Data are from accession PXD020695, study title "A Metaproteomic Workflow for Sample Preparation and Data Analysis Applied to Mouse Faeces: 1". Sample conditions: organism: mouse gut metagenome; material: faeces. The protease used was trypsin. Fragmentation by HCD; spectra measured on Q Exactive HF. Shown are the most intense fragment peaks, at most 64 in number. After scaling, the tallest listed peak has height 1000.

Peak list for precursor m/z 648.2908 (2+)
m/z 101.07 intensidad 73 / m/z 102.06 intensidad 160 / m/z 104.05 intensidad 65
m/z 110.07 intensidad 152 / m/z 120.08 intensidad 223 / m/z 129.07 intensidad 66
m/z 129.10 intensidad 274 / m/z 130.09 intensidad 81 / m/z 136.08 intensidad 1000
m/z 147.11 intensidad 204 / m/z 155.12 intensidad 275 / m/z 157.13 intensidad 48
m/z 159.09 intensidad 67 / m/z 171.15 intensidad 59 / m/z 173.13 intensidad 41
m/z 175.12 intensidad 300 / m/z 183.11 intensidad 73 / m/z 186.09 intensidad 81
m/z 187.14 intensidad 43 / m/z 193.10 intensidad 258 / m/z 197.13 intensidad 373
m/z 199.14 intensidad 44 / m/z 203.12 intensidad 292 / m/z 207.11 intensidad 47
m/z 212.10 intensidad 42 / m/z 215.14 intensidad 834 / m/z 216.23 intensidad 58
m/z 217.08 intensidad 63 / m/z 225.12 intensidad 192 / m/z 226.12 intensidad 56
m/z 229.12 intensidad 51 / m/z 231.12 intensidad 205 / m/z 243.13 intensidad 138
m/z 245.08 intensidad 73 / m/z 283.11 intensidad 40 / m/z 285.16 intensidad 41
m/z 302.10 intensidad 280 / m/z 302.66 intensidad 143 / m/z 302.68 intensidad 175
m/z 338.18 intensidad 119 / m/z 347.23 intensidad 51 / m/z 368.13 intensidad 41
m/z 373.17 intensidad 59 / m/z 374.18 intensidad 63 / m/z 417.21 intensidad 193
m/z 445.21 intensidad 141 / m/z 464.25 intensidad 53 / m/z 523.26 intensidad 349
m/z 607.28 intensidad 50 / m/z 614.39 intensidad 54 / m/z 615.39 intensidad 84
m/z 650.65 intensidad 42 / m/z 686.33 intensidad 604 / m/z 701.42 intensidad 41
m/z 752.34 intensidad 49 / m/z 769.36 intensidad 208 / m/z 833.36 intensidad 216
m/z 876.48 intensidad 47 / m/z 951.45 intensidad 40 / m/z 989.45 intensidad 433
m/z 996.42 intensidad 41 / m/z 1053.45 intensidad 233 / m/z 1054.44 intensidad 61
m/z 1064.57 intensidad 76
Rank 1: EIGYM(+15.99)YGQYR
Confidence: 0.99
Modifications: oxidation on M5
Chemical formula: C58H82N14O18S
Theoretical neutral mass: 1294.5652 Da
Share of listed intensity explained: 52%
Cleavages seen: 7 of 9
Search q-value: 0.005
Neutral mass: 1294.567 Da
Order taken from the database: E1-I2, G7-Q8
Explained peaks: 101.07 imm(Q), 102.06 a1, 104.05 imm(M), 136.08 imm(Y), 175.12 y1, 186.09 internal-GQ, 215.14 a2, 225.12 b2-H2O, 243.13 b2, 338.18 y2, 368.13 internal-GYM(+15.99), 445.21 b4-H2O, 523.26 y4, 686.33 y5, 769.36 y6-CH4SO, 833.36 y6, 989.45 y8-CH4SO, 996.42 y7, 1053.45 y8